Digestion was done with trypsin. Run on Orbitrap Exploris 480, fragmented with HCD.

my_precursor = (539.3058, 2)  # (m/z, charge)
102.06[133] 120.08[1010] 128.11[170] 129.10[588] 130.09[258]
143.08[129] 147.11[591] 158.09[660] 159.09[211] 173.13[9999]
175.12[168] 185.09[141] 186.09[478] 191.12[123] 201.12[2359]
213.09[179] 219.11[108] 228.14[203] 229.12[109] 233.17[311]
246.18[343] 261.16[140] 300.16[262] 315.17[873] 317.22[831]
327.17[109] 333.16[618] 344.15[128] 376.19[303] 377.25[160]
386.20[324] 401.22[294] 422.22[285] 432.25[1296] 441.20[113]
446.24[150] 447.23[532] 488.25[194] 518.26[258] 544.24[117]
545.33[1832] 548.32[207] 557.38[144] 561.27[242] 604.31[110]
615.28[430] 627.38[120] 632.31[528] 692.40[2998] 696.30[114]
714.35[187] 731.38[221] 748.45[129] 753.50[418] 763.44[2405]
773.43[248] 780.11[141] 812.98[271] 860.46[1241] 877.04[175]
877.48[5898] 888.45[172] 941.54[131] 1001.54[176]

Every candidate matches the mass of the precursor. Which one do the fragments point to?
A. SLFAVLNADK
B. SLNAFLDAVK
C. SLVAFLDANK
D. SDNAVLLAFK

SLNAFLDAVK (B). Matches (b and y ions) = 4 for A, 11 for B, 5 for C and 1 for D.

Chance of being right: 0.99
Peak annotations:
120.08	F immonium
129.10	y(1)-H2O
130.09	y(1)-NH3
147.11	y(1)
158.09	internal-NA-CO
173.13	a(2)
186.09	internal-NA
191.12	internal-AF-CO
201.12	b(2)
219.11	internal-AF
228.14	internal-LN
229.12	internal-LD
233.17	internal-FL-CO
246.18	y(2)
261.16	internal-FL
300.16	internal-LDA
315.17	b(3)
317.22	y(3)
333.16	internal-NAF
376.19	internal-FLD
386.20	b(4)
432.25	y(4)
446.24	internal-LNAF
447.23	internal-AFLD
545.33	y(5)
692.40	y(6)
763.44	y(7)
860.46	y(8)-NH3
877.48	y(8)